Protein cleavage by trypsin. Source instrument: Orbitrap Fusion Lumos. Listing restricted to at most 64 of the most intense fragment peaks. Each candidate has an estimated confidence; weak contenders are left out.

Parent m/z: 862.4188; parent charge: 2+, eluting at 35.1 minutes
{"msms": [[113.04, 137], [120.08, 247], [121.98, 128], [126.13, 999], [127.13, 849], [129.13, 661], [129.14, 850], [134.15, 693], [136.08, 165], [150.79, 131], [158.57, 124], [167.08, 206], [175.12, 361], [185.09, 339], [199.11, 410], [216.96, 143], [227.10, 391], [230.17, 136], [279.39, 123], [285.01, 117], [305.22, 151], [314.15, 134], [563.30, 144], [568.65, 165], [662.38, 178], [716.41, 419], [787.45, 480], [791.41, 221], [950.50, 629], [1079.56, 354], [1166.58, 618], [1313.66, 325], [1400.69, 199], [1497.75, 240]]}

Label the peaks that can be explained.
175.12 = y1 +R | 716.41 = y6 | 787.45 = y7 +A | 950.50 = y8 +Y | 1079.56 = y9 +E | 1166.58 = y10 +S | 1313.66 = y11 +F | 1400.69 = y12 +S | 1497.75 = y13 +P | 227.10 = b2 +PE | 199.11 = a2 | 167.08 = int. PS-H2O | 185.09 = int. PS | 120.08 = immonium F | 136.08 = immonium Y

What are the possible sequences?
PEPSFSEYASVQVQR
Certainty: 99%

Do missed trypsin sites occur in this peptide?
It has none.

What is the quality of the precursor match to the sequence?
The theoretical m/z is 862.4179, which gives an error of +1.0 ppm.